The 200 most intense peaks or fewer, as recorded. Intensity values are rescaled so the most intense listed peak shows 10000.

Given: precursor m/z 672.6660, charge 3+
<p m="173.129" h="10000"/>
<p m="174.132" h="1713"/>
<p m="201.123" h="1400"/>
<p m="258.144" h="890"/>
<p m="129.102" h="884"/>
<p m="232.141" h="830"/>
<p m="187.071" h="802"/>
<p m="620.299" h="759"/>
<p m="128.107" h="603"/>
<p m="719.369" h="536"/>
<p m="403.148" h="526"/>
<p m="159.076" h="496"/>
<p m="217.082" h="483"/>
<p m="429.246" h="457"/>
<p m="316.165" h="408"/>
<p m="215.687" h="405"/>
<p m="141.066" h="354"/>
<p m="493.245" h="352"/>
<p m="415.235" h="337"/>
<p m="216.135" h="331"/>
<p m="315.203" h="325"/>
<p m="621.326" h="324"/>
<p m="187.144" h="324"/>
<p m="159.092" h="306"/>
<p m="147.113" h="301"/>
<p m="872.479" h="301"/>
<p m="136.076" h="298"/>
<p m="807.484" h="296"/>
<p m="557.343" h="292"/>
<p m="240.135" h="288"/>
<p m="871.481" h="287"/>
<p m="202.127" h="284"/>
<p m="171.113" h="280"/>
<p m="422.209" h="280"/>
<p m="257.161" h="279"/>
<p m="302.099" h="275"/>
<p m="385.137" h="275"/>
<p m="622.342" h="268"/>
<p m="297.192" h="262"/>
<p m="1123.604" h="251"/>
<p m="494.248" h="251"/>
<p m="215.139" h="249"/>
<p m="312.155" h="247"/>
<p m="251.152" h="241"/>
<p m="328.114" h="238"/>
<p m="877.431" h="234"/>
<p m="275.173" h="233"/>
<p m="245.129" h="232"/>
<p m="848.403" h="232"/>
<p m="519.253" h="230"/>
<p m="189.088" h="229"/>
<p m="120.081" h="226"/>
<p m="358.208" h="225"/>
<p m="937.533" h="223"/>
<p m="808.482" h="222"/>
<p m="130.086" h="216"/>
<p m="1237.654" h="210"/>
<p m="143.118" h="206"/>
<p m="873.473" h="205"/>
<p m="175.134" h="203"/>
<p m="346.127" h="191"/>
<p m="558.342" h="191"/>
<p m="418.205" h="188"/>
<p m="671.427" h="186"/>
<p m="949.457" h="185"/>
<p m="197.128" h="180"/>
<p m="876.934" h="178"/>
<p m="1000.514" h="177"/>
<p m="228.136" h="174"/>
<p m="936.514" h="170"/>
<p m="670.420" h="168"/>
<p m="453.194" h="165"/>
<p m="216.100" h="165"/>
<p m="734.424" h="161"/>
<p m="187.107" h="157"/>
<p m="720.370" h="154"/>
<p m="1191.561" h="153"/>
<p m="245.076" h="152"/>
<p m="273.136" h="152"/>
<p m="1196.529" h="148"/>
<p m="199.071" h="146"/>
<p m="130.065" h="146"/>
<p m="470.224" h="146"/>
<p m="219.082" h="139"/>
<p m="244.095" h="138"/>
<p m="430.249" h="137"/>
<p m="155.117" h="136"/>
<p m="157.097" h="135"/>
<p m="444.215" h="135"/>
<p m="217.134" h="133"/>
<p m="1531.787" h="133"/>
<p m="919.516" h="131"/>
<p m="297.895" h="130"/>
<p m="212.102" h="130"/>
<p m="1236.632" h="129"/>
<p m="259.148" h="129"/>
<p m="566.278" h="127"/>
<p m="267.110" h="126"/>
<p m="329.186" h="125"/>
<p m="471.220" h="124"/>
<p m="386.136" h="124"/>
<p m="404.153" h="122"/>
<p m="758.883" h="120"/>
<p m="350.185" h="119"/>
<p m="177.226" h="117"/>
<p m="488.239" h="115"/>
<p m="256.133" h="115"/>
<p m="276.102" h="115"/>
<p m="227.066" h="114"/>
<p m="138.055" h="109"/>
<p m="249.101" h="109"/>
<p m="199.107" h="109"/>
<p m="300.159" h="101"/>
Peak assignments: y1 at 147.113 | y2 at 275.173 | y3 at 422.209 | y4 at 493.245 | y6 at 734.424 | y7 at 871.481 | y8 at 1000.514 | b2 at 201.123 | b3 at 258.144 | y1-H2O at 129.102 | y1-NH3 at 130.086 | y2-H2O at 257.161 | y3-CH4SO at 358.208 | y4-CH4SO at 429.246 | y5-CH4SO at 557.343 | y6-CH4SO at 670.420 | y7-CH4SO at 807.484 | b3-H2O at 240.135 | a2 at 173.129 | internal LG-CO at 143.118 | internal GE-CO at 159.076 | internal LG at 171.113 | internal GE at 187.071 | internal TL-CO at 187.144 | internal DT-CO at 189.088 | internal TL-H2O at 197.128 | internal DT-H2O at 199.071 | internal TL at 215.139 | internal DT at 217.082 | internal AM[Oxidation] at 219.082 | internal ED-H2O at 227.066 | internal LN at 228.136 | internal ED at 245.076 | internal HL at 251.152 | internal EH at 267.110 | internal M[Oxidation]Q at 276.102 | internal GED at 302.099 | internal EDT-H2O at 328.114 | internal EDT at 346.127 | internal GEDT at 403.148 | imm W at 159.092 | a2 M+1 at 174.132 | a2 M+2 at 175.134 | b2 M+1 at 202.127 | b3 M+1 at 259.148 | internal GEDT M+1 at 404.153 | y4-CH4SO M+1 at 430.249 | y5-CH4SO M+1 at 558.342 | y7-CH4SO M+1 at 808.482 | y7 M+1 at 872.479
Candidate peptides:
* SLGEDTLNWEHLKAM[Oxidation]QK (high, 98%)
Mods: oxidation on M15
Molecular formula: C87H138N24O29S
Monoisotopic mass: 2014.9782 Da
Error: -1.0 ppm
Matched intensity: 65%
Backbone bonds with an ion: 9 of 16
Observed mass: 2014.976 Da

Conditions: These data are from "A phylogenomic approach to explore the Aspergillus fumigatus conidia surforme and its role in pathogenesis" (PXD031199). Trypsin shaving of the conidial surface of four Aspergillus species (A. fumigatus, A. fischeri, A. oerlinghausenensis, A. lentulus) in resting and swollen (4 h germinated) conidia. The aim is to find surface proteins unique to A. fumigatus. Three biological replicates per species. Sample details: material: conidial surface peptides (trypsin shaving); medium: potato dextrose agar. Protein cleavage by trypsin. The instrument in this experiment was Q Exactive HF.